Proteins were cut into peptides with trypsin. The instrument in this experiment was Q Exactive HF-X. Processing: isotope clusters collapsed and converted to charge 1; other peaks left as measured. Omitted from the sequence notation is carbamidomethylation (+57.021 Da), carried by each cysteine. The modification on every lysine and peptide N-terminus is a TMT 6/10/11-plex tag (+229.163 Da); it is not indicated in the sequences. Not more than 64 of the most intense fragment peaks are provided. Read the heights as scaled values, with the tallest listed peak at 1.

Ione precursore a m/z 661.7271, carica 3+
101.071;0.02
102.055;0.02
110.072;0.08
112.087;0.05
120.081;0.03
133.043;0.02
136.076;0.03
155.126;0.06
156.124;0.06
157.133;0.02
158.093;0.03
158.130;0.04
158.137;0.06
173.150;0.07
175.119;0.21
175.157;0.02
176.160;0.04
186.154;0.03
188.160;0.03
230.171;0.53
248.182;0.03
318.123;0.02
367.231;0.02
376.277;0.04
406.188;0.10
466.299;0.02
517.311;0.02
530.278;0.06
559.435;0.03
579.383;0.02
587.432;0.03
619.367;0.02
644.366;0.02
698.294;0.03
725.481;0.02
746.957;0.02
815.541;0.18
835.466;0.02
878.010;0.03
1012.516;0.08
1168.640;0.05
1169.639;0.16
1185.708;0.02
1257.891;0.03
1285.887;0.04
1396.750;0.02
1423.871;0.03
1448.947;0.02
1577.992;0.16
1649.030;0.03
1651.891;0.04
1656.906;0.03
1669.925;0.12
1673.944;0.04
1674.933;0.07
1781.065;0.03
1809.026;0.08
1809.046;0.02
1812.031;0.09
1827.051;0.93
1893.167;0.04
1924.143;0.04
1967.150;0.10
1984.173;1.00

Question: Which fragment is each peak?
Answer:
175.12  y1 +R
406.19  y3 +AC
698.29  y5 +YE
1168.64  y7 +KL
1396.75  y9 +LD
587.43  b1 +K
815.54  b3 +LD
1285.89  b5 +KL
1448.95  b6 +Y
1577.99  b7 +E
1649.03  b8 +A
1809.05  b9 +C
158.09  y1-NH3
318.12  y2-NH3
559.44  a1
1257.89  a5
1781.07  a9
102.06  Imm-E
112.09  Imm-R-NH3
133.04  Imm-C(cam)
136.08  Imm-Y
230.17  cleaved tag

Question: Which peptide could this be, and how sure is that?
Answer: KLDKLYEACR (near certain)

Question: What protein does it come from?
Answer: Cell division cycle protein 16 homolog (CDC16, Q13042), residues 64 to 73.